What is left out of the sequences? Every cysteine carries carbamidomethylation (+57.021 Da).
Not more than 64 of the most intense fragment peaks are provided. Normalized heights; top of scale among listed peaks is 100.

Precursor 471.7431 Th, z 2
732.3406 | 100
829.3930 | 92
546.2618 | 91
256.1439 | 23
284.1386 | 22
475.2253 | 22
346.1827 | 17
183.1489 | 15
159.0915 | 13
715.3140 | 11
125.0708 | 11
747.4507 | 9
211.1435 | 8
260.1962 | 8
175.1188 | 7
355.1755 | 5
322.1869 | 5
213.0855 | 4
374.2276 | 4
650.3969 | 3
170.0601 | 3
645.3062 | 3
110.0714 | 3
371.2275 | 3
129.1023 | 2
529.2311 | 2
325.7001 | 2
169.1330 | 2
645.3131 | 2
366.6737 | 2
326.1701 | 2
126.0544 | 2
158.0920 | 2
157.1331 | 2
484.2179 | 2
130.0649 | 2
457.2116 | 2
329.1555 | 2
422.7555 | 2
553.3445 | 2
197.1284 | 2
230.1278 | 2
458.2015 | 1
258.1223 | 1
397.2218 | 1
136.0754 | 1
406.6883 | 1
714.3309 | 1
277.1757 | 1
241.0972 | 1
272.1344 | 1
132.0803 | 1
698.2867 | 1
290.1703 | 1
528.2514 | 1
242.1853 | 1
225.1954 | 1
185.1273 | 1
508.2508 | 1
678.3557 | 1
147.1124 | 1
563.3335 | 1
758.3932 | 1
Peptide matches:
#1 LPWAEGNR, 0.99
Precursor mass error: -0.3 ppm
Share of listed intensity explained: 83%
Stretches of unproven order: G6-N7
Explained peaks:
y1 175.1188
y3 346.1827
y4 475.2253
y5 546.2618
y6 732.3406
y6²⁺ 366.6737
y7 829.3930
b2 211.1435
b3 397.2218
y1-NH3 158.0920
y2-NH3 272.1344
y3-NH3 329.1555
y4-H2O 457.2116
y4-NH3 458.2015
y5-H2O 528.2514
y5-NH3 529.2311
y6-H2O 714.3309
y6-NH3 715.3140
y7-NH3²⁺ 406.6883
a2 183.1489
internal WA-CO 230.1278
internal PW-CO 256.1439
internal WA 258.1223
internal PW 284.1386
internal PWA 355.1755
internal PWAE 484.2179
W immonium 159.0915

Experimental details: Enzyme: trypsin. Acquired on Orbitrap Fusion Lumos.